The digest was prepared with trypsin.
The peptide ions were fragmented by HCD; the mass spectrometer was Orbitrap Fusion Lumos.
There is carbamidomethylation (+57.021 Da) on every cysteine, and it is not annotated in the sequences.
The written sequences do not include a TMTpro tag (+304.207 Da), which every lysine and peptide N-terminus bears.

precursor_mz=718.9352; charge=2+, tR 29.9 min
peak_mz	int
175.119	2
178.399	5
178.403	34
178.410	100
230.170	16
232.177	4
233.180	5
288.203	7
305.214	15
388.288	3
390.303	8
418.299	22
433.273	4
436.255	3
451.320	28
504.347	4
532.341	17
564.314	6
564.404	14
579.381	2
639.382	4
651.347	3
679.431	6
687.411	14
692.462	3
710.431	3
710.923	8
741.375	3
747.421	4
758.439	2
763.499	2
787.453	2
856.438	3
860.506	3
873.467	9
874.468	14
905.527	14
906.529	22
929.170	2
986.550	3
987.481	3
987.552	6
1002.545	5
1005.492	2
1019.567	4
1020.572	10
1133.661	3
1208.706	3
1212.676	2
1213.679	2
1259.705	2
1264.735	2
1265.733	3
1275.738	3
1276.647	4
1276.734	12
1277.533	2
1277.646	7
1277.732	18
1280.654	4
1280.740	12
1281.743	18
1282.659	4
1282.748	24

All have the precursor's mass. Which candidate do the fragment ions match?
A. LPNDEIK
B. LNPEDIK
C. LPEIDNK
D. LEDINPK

The answer is B.

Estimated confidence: high, 99%
Peak annotations: 305.214 -> intact tag; 390.303 -> a1; 418.299 -> b1; 451.320 -> y1; 504.347 -> a2; 532.341 -> b2; 564.404 -> y2; 679.431 -> y3; 758.439 -> b4; 856.438 -> b5-NH3; 873.467 -> b5; 905.527 -> y5; 986.550 -> b6; 1002.545 -> y6-NH3; 1019.567 -> y6